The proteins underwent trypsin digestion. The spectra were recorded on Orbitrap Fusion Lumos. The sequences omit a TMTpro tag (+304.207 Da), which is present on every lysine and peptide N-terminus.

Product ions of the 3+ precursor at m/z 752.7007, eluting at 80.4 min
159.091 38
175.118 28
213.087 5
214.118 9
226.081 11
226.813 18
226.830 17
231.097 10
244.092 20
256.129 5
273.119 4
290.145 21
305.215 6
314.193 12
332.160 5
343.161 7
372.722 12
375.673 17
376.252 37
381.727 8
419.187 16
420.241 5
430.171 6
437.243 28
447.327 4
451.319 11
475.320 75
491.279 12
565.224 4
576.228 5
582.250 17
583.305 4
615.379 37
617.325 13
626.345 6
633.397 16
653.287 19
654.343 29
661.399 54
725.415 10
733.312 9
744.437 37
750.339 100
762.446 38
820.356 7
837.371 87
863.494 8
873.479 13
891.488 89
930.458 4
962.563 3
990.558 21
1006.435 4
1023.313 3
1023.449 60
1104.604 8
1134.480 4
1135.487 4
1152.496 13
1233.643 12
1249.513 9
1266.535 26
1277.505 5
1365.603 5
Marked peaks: 175.118 (y1); 290.145 (y2); 419.187 (y3); 582.250 (y4); 653.287 (y5); 750.339 (y6); 375.673 (y6^2+); 837.371 (y7); 1023.449 (y8); 1152.496 (y9); 1266.535 (y10); 1365.603 (y11); 376.252 (b1); 475.320 (b2); 661.399 (b3); 762.446 (b4); 891.488 (b5); 990.558 (b6); 1104.604 (b7); 1233.643 (b8); 273.119 (y2-NH3); 565.224 (y4-NH3); 733.312 (y6-NH3); 1134.480 (y9-H2O); 1249.513 (y10-NH3); 744.437 (b4-H2O); 873.479 (b5-H2O); 447.327 (a2); 633.397 (a3); 863.494 (a5); 962.563 (a6); 213.087 (int TE-H2O); 214.118 (int VN); 226.081 (int NE-H2O); 231.097 (int TE); 244.092 (int NE); 256.129 (int SPA); 332.160 (int PAY); 343.161 (int EVN); 430.171 (int NEW); 576.228 (int PAYED); 159.091 (immonium W); 305.215 (intact tag); 1135.487 (y9-H2O isotope)
Rank 1: AVWTEVNEWSPAYEDR
Confidence: 99%
Next best: none
PTMs: only the fixed ones
Elemental formula: C96[13C]7H147N23[15N]2O32
Monoisotopic mass: 2255.0820 Da
Explained intensity: 80%
Protein: Uncharacterized protein (Bd2744, Q6MJM8)
Residues: 20-35